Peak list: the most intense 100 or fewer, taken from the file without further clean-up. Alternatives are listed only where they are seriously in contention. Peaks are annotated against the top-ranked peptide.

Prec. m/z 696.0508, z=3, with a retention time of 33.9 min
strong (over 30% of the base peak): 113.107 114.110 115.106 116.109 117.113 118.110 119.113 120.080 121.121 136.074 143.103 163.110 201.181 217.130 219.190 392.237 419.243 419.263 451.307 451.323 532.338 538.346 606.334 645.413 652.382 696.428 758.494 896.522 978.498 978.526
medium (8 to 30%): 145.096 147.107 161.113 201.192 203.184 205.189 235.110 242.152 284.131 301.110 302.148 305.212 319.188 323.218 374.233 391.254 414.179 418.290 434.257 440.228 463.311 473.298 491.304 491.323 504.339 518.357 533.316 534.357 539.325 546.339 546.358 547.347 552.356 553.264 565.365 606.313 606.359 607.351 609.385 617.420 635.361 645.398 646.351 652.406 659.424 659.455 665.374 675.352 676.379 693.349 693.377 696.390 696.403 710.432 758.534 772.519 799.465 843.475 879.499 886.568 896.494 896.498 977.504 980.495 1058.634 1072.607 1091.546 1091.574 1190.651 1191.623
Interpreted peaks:
mz,ion
451.323,y(1)
565.365,y(2)
652.382,y(3)
799.465,y(4)
896.522,y(5)
392.237,b(1)
491.304,b(2)
606.334,b(3)
693.377,b(4)
978.498,b(7)
1091.574,b(8)
1190.651,b(9)
547.347,y(2)-H2O
635.361,y(3)-NH3
879.499,y(5)-NH3
473.298,b(2)-H2O
675.352,b(4)-H2O
463.311,a(2)
665.374,a(4)
305.212,cleaved tag
113.107,tag reporter
114.110,tag reporter
115.106,tag reporter
116.109,tag reporter
117.113,tag reporter
118.110,tag reporter
119.113,tag reporter
121.121,tag reporter
ID: [+304.2054]-SVN[+0.9840]SLGDLVPFSNK[+304.2054]
Estimated confidence: very strong
Mods: an iTRAQ 8-plex tag on the N-terminus, deamidation on N3 and an iTRAQ 8-plex tag on K14
Theoretical neutral mass: 2085.1567 Da
Precursor mass error: -12.5 ppm
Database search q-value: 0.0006
Observed mass: 2085.131 Da
Stretches of unproven order: L5-D7

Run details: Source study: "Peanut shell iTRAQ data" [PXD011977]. This sample is of Arachis hypogaea origin. Experimental condition: run type: fraction series; material: shell; extract: high-pH reversed-phase peptide fraction; itraq channels: mixed treatment conditions. Protease: trypsin. Instrument | TripleTOF 5600.